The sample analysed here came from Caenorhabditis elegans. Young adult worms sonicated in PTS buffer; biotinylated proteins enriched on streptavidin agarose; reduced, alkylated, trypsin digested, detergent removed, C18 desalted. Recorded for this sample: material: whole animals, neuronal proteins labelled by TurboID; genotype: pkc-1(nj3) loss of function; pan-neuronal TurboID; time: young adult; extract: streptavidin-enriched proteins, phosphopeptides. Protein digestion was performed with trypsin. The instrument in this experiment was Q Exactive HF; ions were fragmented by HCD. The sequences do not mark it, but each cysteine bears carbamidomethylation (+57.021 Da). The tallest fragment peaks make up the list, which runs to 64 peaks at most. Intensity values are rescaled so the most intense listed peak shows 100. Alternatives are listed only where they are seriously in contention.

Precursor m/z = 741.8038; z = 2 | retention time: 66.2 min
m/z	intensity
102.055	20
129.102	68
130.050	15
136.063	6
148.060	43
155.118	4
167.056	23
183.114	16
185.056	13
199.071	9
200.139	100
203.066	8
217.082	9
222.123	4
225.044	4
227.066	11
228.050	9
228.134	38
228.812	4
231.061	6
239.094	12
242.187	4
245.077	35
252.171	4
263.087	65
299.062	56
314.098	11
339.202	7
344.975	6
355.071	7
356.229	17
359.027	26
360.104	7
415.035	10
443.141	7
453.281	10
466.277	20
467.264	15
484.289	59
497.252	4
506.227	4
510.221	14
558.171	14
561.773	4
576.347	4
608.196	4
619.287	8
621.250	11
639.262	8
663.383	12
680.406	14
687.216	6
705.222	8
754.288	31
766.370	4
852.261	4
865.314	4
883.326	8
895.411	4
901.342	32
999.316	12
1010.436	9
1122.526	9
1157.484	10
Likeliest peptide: NLKQPVT[+79.9663]DDEDE
Probability: 0.99
Other candidates: nothing close
Modified residues: phosphorylation on T7
Elemental formula: C57H92N15O29P
Calculated monoisotopic mass: 1481.5923 Da
Mass error: +0.5 ppm
Intensity explained: 55%
Backbone bonds with an ion: 6 of 11
Protein match: Uso1_p115_head domain-containing protein (uso-1, G5EGG0)
Taxon: Caenorhabditis elegans
Observed mass: 1481.593 Da
Peak identities:
102.055	20	imm. E
129.102	68	?
130.050	15	y1-H2O
136.063	6	?
148.060	43	y1
155.118	4	?
167.056	23	?
183.114	16	?
185.056	13	?
199.071	9	?
200.139	100	a2
203.066	8	internal DD-CO
217.082	9	?
222.123	4	?
225.044	4	?
227.066	11	?
228.050	9	?
228.134	38	b2
228.812	4	?
231.061	6	internal DD
239.094	12	?
242.187	4	internal LK
245.077	35	y2-H2O
252.171	4	?
263.087	65	y2
299.062	56	?
314.098	11	?
339.202	7	b3-NH3
344.975	6	?
355.071	7	?
356.229	17	b3
359.027	26	?
360.104	7	internal DDE
415.035	10	?
443.141	7	?
453.281	10	internal KQPV
466.277	20	b4-H2O
467.264	15	b4-NH3
484.289	59	b4
497.252	4	b9-H3PO4^2
506.227	4	?
510.221	14	?
558.171	14	?
561.773	4	b10-H3PO4^2
576.347	4	?
608.196	4	internal PVT[+79.9663]DD
619.287	8	b11-H3PO4^2
621.250	11	?
639.262	8	?
663.383	12	b6-NH3
680.406	14	b6
687.216	6	?
705.222	8	y6-H3PO4
754.288	31	?
766.370	4	?
852.261	4	?
865.314	4	?
883.326	8	?
895.411	4	?
901.342	32	y8-H3PO4
999.316	12	y8
1010.436	9	?
1122.526	9	?
1157.484	10	?